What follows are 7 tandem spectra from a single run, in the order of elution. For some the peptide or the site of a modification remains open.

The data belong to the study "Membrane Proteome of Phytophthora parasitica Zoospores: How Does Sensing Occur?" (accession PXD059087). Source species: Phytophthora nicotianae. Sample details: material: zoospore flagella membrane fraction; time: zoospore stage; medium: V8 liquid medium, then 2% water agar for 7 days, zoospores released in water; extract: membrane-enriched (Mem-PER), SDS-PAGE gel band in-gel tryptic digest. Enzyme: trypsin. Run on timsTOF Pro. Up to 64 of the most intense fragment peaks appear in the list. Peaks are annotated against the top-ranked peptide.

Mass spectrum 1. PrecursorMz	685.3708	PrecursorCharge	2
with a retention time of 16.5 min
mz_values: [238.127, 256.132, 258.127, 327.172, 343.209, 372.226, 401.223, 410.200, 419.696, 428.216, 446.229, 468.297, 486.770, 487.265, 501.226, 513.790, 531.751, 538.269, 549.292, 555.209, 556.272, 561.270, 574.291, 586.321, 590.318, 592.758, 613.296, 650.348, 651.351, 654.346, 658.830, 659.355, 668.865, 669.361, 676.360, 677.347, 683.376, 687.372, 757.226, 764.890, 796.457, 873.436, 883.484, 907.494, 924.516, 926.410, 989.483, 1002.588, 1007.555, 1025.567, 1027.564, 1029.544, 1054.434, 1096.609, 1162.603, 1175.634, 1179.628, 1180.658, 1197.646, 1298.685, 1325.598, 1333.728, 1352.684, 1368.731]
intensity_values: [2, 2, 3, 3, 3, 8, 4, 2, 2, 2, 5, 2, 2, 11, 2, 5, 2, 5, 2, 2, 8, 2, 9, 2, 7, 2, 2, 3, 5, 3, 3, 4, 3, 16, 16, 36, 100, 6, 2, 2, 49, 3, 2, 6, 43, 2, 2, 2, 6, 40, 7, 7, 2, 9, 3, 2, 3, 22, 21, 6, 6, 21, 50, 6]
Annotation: 372.23 y4 | 586.32 y6 +VD | 683.38 y7 +P | 796.46 y8 +L | 924.52 y9 +Q | 1025.57 y10 +T | 1096.61 y11 +A | 1197.65 y12 +T | 1298.69 y13 +T | 446.23 b5 | 574.29 b6 +Q | 687.37 b7 +L | 883.48 b9 +PV | 907.49 y9-NH3 | 1007.56 y10-H2O | 1179.63 y12-H2O | 590.32 y12-H2O++ | 256.13 b3-H2O | 327.17 b4-H2O | 428.22 b5-H2O | 556.27 b6-H2O | 669.36 b7-H2O | 676.36 p-H2O++
Proposed peptide: ATTATQLPVDGPAK - 99%
Mods: none; Chemical formula: C59H100N16O21; Calculated mass: 1368.7249 Da; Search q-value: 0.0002

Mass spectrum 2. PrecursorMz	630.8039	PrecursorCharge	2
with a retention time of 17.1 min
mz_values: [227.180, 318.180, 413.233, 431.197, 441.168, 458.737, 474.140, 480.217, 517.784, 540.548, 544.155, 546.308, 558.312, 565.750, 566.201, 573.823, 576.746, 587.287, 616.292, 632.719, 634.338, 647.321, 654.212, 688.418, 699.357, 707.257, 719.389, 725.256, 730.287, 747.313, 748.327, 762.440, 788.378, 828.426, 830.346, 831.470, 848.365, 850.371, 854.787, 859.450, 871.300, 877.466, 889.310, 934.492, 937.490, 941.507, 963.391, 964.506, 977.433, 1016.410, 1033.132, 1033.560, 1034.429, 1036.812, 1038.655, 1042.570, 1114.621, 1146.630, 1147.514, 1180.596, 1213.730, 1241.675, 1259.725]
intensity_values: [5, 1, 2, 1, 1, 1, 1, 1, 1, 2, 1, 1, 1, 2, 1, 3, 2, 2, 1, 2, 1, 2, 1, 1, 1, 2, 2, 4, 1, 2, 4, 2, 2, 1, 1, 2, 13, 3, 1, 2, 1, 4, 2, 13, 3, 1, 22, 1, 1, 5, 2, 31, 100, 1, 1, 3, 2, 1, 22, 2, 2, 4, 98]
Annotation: 587.29 y4 | 747.31 y5 +C[Carbamidomethyl] | 848.37 y6 +T | 963.39 y7 +N[Deamidated] | 1034.43 y8 +A | 1147.51 y9 +I | 730.29 y5-NH3 | 830.35 y6-H2O | 1016.41 y8-H2O | 565.75 y9-NH3++
Proposed peptide: LIAN[Deamidated]TC[Carbamidomethyl]NYYK - 99%
Mods: deamidation on N4 and carbamidomethylation on C6; Chemical formula: C56H85N13O18S; Calculated mass: 1259.5856 Da; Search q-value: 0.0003; Taxon: Phytophthora nicotianae

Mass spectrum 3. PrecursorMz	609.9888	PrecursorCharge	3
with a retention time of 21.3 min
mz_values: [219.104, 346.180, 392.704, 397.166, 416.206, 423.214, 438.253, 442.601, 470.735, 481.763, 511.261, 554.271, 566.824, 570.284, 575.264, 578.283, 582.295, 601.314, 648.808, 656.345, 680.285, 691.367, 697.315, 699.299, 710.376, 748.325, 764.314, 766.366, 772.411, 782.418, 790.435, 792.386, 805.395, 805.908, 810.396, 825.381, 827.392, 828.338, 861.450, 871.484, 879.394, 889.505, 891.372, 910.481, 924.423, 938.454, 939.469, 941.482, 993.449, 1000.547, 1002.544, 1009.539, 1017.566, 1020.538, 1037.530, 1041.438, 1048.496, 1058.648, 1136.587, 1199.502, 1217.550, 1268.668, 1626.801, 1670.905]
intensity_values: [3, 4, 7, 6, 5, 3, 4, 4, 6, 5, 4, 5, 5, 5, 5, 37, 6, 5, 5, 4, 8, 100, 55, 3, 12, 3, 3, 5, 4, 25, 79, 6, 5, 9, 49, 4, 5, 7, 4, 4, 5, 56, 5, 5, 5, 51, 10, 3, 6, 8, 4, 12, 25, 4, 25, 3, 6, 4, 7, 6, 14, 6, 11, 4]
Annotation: 578.28 y5 | 691.37 y6 +L | 346.18 y6++ | 790.44 y7 +V | 889.51 y8 +V | 1017.57 y9 +Q | 697.32 b6 | 810.40 b7 +I | 938.45 b8 +Q | 1037.53 b9 +V | 1136.59 b10 +V | 871.48 y8-H2O | 1000.55 y9-NH3 | 805.40 y14-NH3++ | 680.29 b6-NH3 | 792.39 b7-H2O
Proposed peptide: TVMHNNIQVVLSNTEK isolated at M+1 - 90%
Mods: none; Chemical formula: C77H131N23O26S; Calculated mass: 1825.9356 Da; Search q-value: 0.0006

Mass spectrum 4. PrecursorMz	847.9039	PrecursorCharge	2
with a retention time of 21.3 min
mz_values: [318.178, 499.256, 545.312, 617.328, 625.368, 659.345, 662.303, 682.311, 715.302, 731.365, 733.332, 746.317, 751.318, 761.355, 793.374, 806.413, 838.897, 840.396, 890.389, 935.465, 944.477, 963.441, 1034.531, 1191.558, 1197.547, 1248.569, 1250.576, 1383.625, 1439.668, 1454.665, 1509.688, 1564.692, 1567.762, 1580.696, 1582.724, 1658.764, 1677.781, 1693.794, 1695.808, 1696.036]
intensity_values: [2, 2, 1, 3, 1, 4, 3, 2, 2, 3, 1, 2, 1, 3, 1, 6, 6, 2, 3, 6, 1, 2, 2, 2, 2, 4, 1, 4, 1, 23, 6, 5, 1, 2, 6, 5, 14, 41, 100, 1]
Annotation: 318.18 y3 +NGK | 617.33 y6 +GEL | 731.37 y7 +N | 944.48 y9 +NV | 1191.56 y11 +SC[Carbamidomethyl] | 1248.57 y12 +G | 1509.69 y14 +FN | 1580.70 y15 +A | 963.44 b9 | 838.90 p-NH3++ | 1693.79 p
Proposed peptide: LAFNGSC[Carbamidomethyl]NVNGELNGK isolated at M+1 - 90%
Mods: carbamidomethylation on C7; Chemical formula: C70H112N22O25S; Calculated mass: 1692.7890 Da; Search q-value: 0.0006

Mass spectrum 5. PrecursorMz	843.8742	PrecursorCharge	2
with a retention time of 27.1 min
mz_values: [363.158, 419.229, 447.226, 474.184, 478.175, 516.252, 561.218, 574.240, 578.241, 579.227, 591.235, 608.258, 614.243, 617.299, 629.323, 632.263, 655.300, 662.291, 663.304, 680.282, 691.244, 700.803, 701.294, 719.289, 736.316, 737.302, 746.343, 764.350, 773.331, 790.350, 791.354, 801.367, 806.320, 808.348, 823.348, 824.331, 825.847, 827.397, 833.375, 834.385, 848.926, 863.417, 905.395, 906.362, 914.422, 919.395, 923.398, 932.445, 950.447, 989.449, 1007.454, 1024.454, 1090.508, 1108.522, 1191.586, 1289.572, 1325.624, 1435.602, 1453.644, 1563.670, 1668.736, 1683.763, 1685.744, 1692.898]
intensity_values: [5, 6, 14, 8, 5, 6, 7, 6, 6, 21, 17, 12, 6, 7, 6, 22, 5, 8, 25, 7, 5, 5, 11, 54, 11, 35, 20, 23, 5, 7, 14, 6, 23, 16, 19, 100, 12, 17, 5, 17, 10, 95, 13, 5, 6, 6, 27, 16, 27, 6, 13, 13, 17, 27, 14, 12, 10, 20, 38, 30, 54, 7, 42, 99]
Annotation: 663.30 y5 | 447.23 b4 | 764.35 b7 +TTD | 905.40 y8-NH3 | 746.34 b7-H2O | 419.23 a4 | 834.39 p-H2O++ | 1685.74 p
Proposed peptide: FAIDTTDGTTEETER isolated at M+1 - 45%

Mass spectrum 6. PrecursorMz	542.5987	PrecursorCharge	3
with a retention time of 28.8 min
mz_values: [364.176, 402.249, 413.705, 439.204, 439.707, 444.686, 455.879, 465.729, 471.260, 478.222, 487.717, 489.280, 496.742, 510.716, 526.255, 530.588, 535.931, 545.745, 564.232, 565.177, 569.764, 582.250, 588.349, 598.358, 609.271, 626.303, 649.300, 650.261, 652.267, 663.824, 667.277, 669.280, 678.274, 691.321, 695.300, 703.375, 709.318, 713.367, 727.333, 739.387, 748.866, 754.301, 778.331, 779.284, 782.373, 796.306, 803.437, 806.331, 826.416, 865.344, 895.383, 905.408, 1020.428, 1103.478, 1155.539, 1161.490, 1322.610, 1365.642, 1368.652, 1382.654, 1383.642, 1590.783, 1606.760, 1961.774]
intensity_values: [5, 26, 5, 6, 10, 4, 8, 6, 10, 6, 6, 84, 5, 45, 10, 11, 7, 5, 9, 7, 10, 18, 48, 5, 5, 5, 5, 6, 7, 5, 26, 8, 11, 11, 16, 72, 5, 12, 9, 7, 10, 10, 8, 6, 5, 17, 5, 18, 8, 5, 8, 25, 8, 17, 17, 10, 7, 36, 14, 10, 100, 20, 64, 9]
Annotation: 402.25 y3 +NLR | 489.28 y4 +S | 588.35 y5 +V | 727.33 y6 +D[Cation:Al] | 364.18 y6++ | 826.42 y7 +V | 413.71 y7++ | 1155.54 y10 +SNQ | 1383.64 y12 +DI | 748.87 y13++ +I | 709.32 y6-H2O | 569.76 y10-NH3++ | 626.30 y11-NH3++ | 1365.64 y12-H2O | 782.37 b7-H2O | 1020.43 b9-H2O
Proposed peptide: EIDISNQVDVSNLR with an aluminium ion in place of three protons (+23.958 Da); the site is not settled - 90%
Taxon: Phytophthora nicotianae

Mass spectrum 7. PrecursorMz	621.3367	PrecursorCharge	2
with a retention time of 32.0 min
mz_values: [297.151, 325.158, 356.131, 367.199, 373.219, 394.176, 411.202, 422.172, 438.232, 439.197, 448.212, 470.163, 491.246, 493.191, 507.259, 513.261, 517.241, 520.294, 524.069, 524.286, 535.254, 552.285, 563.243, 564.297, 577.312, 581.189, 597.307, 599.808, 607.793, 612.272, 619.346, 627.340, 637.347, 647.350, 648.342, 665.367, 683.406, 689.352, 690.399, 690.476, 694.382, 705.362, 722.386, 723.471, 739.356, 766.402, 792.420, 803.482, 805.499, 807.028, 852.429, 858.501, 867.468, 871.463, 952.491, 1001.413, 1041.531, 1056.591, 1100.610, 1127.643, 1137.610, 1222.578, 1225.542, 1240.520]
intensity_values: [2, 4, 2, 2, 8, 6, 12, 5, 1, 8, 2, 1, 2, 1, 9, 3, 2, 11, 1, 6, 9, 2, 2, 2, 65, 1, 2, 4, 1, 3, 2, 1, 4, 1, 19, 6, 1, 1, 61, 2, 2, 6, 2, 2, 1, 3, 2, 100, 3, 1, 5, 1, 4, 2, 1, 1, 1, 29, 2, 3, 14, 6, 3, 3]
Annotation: 373.22 y3 +PTR | 520.29 y4 +F | 577.31 y5 +G | 690.40 y6 +L | 803.48 y7 +L | 1056.59 y10 +D[Dehydrated]GV | 1127.64 y11 +A | 439.20 b5 | 552.29 b6 +L | 665.37 b7 +L | 722.39 b8 +G | 422.17 b5-NH3 | 535.25 b6-NH3 | 647.35 b7-H2O | 648.34 b7-NH3 | 705.36 b8-NH3 | 852.43 b9-NH3 | 411.20 a5 | 524.29 a6 | 367.20 int(D[Dehydrated]GVL)
Proposed peptide: NAD[Dehydrated]GVLLGFPTR - 85%
Mods: dehydration on D3; Chemical formula: C56H88N16O16; Calculated mass: 1240.6564 Da; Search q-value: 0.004